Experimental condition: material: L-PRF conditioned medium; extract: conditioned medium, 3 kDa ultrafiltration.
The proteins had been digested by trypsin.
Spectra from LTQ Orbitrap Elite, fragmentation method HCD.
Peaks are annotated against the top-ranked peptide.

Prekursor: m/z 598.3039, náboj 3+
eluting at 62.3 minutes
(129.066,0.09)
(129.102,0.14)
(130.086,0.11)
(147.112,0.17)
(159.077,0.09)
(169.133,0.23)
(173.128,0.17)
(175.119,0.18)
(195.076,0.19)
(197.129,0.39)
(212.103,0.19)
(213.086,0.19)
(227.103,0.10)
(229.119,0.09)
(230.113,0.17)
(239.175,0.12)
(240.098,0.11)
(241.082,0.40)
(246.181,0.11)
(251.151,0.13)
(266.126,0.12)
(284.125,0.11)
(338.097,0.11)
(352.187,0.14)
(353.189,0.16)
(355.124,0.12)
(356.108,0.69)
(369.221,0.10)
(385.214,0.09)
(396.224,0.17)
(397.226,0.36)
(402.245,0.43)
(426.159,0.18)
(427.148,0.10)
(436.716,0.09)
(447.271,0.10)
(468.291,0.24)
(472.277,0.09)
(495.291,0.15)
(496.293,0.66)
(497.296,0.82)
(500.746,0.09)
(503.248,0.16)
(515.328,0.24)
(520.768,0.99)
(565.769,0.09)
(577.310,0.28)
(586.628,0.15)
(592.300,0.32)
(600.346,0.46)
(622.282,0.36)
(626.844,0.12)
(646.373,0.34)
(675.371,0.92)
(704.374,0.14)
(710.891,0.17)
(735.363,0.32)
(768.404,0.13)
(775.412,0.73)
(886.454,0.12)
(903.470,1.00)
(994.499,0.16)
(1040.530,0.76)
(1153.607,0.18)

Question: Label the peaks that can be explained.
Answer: 175.119 = y1 +R, 402.245 = y4 +GGL, 515.328 = y5 +I, 646.373 = y6 +M, 775.412 = y7 +E, 903.470 = y8 +Q, 1040.530 = y9 +H, 520.768 = y9(2+), 1153.607 = y10 +I, 577.310 = y10(2+), 626.844 = y11(2+) +V, 675.371 = y12(2+) +P, 710.891 = y13(2+) +A, 768.404 = y14(2+) +D, 240.098 = b2-18, 241.082 = b2-17, 355.124 = b3-18, 356.108 = b3-17, 426.159 = b4-18, 427.148 = b4-17, 622.282 = b6-18, 735.363 = b7-18, 436.716 = b8-18(2+), 500.746 = b9-18(2+), 230.113 = a2, 592.300 = prec-18(3+), 169.133 = int. PV-28, 197.129 = int. PV, 251.151 = int. IH, 266.126 = int. HQ, 284.125 = int. DAP, 447.271 = int. PVIH, 704.374 = int. PVIHQE

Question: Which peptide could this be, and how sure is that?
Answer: QEDAPVIHQEMIGGLR (confidence 0.99)

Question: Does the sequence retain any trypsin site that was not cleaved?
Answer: None.

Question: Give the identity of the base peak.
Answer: Ion: y8. m/z: 903.470. Corresponds to the last 8 residues (QEMIGGLR), charge 1+.